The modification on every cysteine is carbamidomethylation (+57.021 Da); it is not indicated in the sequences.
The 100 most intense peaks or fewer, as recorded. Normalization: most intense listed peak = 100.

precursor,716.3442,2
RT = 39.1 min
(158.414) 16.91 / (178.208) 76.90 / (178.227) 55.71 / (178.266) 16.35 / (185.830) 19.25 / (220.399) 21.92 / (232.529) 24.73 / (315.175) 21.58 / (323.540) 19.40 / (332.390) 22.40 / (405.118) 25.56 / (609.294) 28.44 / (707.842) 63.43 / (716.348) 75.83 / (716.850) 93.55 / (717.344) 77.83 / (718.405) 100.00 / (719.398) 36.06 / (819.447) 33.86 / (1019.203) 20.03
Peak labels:
609.29: y(9)++
707.84: parent-NH3++
716.35: parent++
716.85: parent++ isotope
718.41: y(5)+
819.45: y(6)+
Putative IDs:
1. VDTCHTPFGK[+114.0429]R, 90%
Molecular formula: C60H94N20O19S
Calculated monoisotopic mass: 1430.6725 Da
Precursor mass error: +1.0 ppm
Share of listed intensity explained: 46%
Backbone bonds with an ion: 3 of 10
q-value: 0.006
From protein: DNA mismatch repair protein Msh6 (MSH6, P52701)
Residues: 762-772
Taxon: Homo sapiens
Residues the ladder does not order: V1-D2, T3-H5, P7-R11

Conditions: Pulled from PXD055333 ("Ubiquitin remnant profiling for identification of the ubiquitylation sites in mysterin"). Sampled organism(s): Homo sapiens. Conditions of this sample: strain: HEK293T; material: cells; genotype: mysterin RING finger mutant (H4014N) overexpression; extract: K-ε-GG ubiquitin remnant peptide enrichment. Digested with trypsin. Note that the data were acquired on Orbitrap Fusion Lumos with HCD fragmentation.